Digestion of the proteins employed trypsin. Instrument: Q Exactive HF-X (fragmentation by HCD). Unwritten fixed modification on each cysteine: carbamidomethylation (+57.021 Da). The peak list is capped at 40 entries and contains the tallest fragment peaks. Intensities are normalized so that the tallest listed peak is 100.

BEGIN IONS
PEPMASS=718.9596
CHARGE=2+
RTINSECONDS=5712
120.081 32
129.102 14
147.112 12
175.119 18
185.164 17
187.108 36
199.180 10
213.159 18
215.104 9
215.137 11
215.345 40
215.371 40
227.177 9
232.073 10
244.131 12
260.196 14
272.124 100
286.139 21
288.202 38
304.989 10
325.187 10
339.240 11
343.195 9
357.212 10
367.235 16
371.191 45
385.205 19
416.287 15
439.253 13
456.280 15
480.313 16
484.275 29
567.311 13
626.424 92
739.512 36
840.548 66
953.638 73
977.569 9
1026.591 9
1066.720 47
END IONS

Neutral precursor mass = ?
First m/z − 1.00728, then × 2: 1435.905 Da.

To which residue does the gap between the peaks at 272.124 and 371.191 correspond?
Difference 99.067, in line with valine (V) (residue mass 99.068).

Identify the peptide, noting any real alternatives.
GDVVLITLPLGVLK, 99%

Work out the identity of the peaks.
y(1) 147.11
y(2) 260.20
y(4) 416.29
y(6) 626.42
y(7) 739.51
y(8) 840.55
y(9) 953.64
y(10) 1066.72
b(3) 272.12
b(4) 371.19
b(5) 484.28
y(1)-H2O 129.10
a(3) 244.13
a(4) 343.20
a(5) 456.28
internal VL-CO 185.16
internal DV-CO 187.11
internal LI-CO 199.18
internal VL 213.16
internal DV 215.10
internal IT 215.14
internal LI 227.18
internal PLGV 367.24

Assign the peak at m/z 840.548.
That's y(8) at m/z 840.548, in other words the last 8 residues (TLPLGVLK), charge 1+.

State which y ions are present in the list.
y1, y2, y4, y6, y7, y8, y9 and y10.

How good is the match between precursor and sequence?
Referenced to the computed m/z of 718.9580, the error is +2.3 ppm.

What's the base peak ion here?
That's b(3) at m/z 272.124, in other words the first 3 residues (GDV), charge 1+.